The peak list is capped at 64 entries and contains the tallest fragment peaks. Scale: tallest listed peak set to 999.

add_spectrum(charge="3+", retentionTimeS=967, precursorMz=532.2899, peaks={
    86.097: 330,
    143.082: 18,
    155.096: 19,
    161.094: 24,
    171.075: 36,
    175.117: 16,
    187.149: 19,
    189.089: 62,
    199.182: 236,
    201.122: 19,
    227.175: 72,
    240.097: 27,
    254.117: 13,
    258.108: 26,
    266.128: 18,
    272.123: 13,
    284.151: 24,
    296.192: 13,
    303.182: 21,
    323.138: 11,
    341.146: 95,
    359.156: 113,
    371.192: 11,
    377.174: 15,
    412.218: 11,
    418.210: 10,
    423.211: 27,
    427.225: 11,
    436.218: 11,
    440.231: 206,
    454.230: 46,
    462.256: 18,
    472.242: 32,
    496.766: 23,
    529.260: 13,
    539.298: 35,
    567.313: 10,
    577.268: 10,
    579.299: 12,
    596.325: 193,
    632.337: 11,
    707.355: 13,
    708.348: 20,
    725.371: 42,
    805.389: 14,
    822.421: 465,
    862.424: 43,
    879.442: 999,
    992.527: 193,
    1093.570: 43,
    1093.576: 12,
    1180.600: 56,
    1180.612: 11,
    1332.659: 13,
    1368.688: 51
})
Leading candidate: ILSTSTIGPEGVHQR
Confidence in the match: very high
Chemical formula: C68H115N21O23
Calculated mass: 1593.8475 Da
Mass error: +0.3 ppm
Bond coverage: 12 of 14
Species: Bos taurus
Observed mass: 1593.848 Da
Residues whose order the peaks leave open: S3-T4
Fragment ions: L/I immonium (86.097); internal ST-CO (161.094); internal ST-H2O (171.075); y1 (175.117); internal ST (189.089); a2 (199.182); internal LS (201.122); b2 (227.175); b3-H2O (296.192); y2 (303.182); internal GPEG (341.146); y3-NH3 (423.211); y3 (440.231); y9²⁺ (496.766); y4 (539.298); y5-NH3 (579.299); y5 (596.325); y6-H2O (707.355); y6-NH3 (708.348); y6 (725.371); y7-NH3 (805.389); y7 (822.421); y8-NH3 (862.424); y8 (879.442); y9 (992.527); y10 (1093.576); y11 (1180.612); y13 (1368.688)

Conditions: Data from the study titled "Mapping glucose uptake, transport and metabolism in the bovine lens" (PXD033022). Sample organism: Bos taurus. Proteolysis was carried out with trypsin. Instrument | TripleTOF 5600.